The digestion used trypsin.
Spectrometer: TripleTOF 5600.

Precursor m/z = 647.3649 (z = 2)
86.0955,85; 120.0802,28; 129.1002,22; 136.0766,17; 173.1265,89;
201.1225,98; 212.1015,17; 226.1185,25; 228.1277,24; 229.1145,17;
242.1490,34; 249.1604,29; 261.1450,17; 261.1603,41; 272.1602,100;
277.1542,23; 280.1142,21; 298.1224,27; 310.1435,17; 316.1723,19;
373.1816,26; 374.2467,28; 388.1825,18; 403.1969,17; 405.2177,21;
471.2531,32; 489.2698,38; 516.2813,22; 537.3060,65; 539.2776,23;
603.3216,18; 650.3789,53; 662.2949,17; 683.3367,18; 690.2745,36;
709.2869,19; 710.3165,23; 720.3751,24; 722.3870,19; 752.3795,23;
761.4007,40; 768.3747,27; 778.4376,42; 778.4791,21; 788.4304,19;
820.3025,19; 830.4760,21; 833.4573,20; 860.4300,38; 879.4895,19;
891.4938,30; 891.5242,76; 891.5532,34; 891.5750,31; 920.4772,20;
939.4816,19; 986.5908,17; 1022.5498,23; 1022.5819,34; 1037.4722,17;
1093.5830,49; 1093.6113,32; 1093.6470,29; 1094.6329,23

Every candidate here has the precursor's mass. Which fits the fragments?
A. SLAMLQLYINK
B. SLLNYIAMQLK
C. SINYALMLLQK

Choice A (SLAMLQLYINK).

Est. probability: 99%
Peak identities: 261.16 y2, 374.25 y3, 537.31 y4, 650.38 y5, 778.44 y6, 891.52 y7, 1022.58 y8, 1093.61 y9, 201.12 b2, 272.16 b3, 403.20 b4, 516.28 b5, 920.48 b8, 129.10 y1-H2O, 173.13 a2, 242.15 int(LQ), 249.16 int(LY-CO), 277.15 int(LY), 86.10 L/I immonium, 136.08 Y immonium